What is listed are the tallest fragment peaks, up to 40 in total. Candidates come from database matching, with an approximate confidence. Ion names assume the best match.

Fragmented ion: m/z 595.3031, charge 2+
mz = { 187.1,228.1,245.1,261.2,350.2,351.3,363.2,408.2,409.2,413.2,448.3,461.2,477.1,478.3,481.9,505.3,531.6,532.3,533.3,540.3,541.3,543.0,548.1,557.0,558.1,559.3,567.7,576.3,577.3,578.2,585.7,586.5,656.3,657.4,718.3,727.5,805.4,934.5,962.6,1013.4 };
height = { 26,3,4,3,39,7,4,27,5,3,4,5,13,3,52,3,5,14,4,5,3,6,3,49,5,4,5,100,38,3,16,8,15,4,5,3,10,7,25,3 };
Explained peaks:
y9(2+)	481.9
y9	962.6
Peptide matches:
1) INPGNYVDAAR [60%]
2) something else [40%]

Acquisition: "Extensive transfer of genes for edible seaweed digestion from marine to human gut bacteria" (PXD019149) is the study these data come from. Organism(s): Bacteroides thetaiotaomicron. Conditions of this sample: strain: 3731. The peptides come from proteins digested with trypsin. What were the spectra measured on? LTQ Orbitrap Classic. Fragments were measured at unit resolution, so match them within 0.5 m/z.